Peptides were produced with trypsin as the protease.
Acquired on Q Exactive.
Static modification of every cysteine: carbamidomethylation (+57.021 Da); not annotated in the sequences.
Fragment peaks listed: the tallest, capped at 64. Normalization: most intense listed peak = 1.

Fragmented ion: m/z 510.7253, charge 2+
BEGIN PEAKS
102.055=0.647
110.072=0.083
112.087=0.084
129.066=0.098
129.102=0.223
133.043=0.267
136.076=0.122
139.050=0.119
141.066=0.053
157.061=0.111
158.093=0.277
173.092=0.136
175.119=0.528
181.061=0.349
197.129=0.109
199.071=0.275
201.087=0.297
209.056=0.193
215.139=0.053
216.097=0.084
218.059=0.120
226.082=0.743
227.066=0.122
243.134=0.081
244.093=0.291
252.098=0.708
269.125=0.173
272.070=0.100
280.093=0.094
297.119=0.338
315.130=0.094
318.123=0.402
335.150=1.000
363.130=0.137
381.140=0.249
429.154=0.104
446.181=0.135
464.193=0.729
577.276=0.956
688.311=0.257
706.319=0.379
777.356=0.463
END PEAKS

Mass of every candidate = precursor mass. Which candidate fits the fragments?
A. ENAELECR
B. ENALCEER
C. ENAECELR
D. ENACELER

A

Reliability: very high, 99%
Annotated peaks:
- a1, 102.06
- Imm-R-NH3, 112.09
- Imm-C(cam), 133.04
- y1-NH3, 158.09
- internal AE-CO, 173.09
- y1, 175.12
- internal AE, 201.09
- internal EL-CO, 215.14
- a2, 216.10
- b2-H2O, 226.08
- b2-NH3, 227.07
- internal EL, 243.13
- b2, 244.09
- b3-H2O, 297.12
- b3, 315.13
- y2-NH3, 318.12
- y2, 335.15
- y3-H2O, 446.18
- y3, 464.19
- y4, 577.28
- y5-H2O, 688.31
- y5, 706.32
- y6, 777.36